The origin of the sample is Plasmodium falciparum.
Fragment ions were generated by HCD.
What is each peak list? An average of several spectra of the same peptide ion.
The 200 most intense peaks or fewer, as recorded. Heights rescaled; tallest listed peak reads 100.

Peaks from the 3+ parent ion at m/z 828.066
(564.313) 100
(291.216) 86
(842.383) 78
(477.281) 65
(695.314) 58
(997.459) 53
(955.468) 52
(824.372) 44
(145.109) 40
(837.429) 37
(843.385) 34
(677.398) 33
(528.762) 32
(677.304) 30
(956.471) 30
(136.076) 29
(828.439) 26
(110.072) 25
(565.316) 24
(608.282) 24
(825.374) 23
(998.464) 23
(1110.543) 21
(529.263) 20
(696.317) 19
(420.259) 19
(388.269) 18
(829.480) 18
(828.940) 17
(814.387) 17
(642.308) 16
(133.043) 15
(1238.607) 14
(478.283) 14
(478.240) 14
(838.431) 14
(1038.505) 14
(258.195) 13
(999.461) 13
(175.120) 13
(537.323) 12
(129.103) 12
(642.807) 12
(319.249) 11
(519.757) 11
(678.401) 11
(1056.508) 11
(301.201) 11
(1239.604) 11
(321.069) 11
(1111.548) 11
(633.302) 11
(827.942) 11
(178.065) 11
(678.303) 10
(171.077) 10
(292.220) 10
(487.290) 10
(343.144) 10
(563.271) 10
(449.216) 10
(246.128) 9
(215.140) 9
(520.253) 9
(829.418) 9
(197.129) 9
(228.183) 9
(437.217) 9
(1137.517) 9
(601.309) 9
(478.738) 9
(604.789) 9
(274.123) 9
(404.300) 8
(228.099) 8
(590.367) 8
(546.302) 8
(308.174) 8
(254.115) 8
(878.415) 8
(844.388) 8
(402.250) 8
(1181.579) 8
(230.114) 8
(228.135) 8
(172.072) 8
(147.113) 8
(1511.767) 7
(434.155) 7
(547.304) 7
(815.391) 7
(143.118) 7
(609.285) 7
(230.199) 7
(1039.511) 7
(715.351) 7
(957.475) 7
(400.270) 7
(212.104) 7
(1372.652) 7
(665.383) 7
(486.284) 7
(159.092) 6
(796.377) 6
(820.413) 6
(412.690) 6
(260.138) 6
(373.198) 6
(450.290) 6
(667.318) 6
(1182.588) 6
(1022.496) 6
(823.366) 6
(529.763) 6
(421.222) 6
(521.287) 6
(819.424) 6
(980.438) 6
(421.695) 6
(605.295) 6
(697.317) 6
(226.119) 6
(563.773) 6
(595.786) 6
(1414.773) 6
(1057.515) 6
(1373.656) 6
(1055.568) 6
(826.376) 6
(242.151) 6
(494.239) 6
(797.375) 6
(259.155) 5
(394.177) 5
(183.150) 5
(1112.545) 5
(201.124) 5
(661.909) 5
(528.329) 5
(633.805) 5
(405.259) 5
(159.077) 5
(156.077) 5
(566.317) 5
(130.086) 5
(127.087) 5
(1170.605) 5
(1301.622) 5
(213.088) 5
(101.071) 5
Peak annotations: 291.216 (y1); 420.259 (y2); 477.281 (y3); 564.313 (y4); 677.398 (y5); 837.429 (y6); 997.459 (y7); 1110.543 (y8); 1181.579 (y9); 1238.607 (y10); 308.174 (b1); 437.217 (b2); 494.239 (b3); 608.282 (b4); 695.314 (b5); 842.383 (b6); 955.468 (b7); 1056.508 (b8); 1301.622 (b11); 1372.652 (b12); 402.250 (y2-H2O); 546.302 (y4-H2O); 819.424 (y6-H2O); 980.438 (y7-NH3); 677.304 (b5-H2O); 824.372 (b6-H2O); 1038.505 (b8-H2O); 667.318 (a5); 814.387 (a6); 159.077 (int(TG)); 172.072 (int(GN)); 197.129 (int(IT-H2O)); 201.124 (int(IS)); 212.104 (int(TGA-H2O)); 215.140 (int(IT)); 230.114 (int(TGA)); 242.151 (int(GAL)); 246.128 (int(LC(+57.02)-CO)); 274.123 (int(LC(+57.02))); 321.069 (int(C(+57.02)C(+57.02))); 434.155 (int(LC(+57.02)C(+57.02))); 133.043 (imm(C(cam))); 136.076 (imm(Y)); 145.109 (tag ion); 292.220 (y1 isotope); 478.283 (y3 isotope); 565.316 (y4 isotope); 566.317 (y4 2nd isotope); 609.285 (b4 isotope); 678.303 (b5-H2O isotope); 678.401 (y5 isotope); 696.317 (b5 isotope); 697.317 (b5 2nd isotope); 815.391 (a6 isotope); 825.374 (b6-H2O isotope); 826.376 (b6-H2O 2nd isotope); 838.431 (y6 isotope); 843.385 (b6 isotope); 844.388 (b6 2nd isotope); 956.471 (b7 isotope); 957.475 (b7 2nd isotope); 998.464 (y7 isotope); 999.461 (y7 2nd isotope); 1039.511 (b8-H2O isotope); 1057.515 (b8 isotope); 1111.548 (y8 isotope); 1112.545 (y8 2nd isotope); 1182.588 (y9 isotope); 1239.604 (y10 isotope); 1373.656 (b12 isotope)
Call: (+144.10)-YEGNSFITSTGALC(+57.02)C(+57.02)ISGEK(+144.10) (very high)
Modified residues: an iTRAQ 4-plex tag on the N-terminus, carbamidomethylation on C14, carbamidomethylation on C15 and an iTRAQ 4-plex tag on K20
Molecular formula: C100[13C]6H168N26[15N]2O36S2
Matched intensity: 65%
Order not shown by the fragments: S9-T10